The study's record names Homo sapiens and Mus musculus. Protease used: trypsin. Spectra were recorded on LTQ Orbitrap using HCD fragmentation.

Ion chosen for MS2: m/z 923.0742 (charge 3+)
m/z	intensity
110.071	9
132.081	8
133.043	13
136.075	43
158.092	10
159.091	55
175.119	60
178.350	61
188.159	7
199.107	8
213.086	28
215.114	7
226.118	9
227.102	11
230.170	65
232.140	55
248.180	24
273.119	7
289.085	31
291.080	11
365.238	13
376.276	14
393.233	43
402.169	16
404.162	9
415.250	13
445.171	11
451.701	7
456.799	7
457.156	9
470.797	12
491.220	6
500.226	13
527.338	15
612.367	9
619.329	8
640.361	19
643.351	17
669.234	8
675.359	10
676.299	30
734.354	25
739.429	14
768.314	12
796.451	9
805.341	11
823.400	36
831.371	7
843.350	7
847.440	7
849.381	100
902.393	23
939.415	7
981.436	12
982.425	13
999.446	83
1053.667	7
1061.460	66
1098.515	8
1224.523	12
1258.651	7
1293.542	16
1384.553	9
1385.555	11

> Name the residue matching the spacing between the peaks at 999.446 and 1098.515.
Observed difference: 99.069. Matching residue: valine (V). Residue mass: 99.068.

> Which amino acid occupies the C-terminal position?
Arginine (R).

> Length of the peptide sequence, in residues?
A total of 22 residues.

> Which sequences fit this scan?
* [TMT6plex]-YPEDDPDYC[Carbamidomethyl]VWVPPEGQSGDGR - confident, 99%

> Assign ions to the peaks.
b5 (849.381); y10 (999.446); b7 (1061.460); cleaved tag (230.170); y1 (175.119); immonium W (159.091); y2 (232.140); immonium Y (136.075); b1 (393.233); y7 (676.299); int DP (213.086); b4 (734.354); y9 (902.393); immonium C(cam) (133.043); a1 (365.238); y10-NH3 (982.425); y10(2+) (500.226); b8 (1224.523); y10-H2O (981.436); y8 (805.341); b9 M+1 (1385.555); int PE (227.102); y1-NH3 (158.092); int PEDD (457.156); b9 (1384.553); int PE-CO (199.107); int PEDDPD (669.234); b3 (619.329); y11 (1098.515); int GQS (273.119); y9(2+) (451.701); y2-NH3 (215.114); b5-H2O (831.371); y5 (491.220)

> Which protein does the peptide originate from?
Kanadaptin (SLC4A1AP, Q9BWU0, Homo sapiens), residues 712 to 733.

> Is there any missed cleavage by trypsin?
None.

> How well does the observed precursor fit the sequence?
Calculated m/z: 923.0763; error: -2.3 ppm.

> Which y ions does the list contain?
y1, y2, y5, y7, y8, y9, y10 and y11.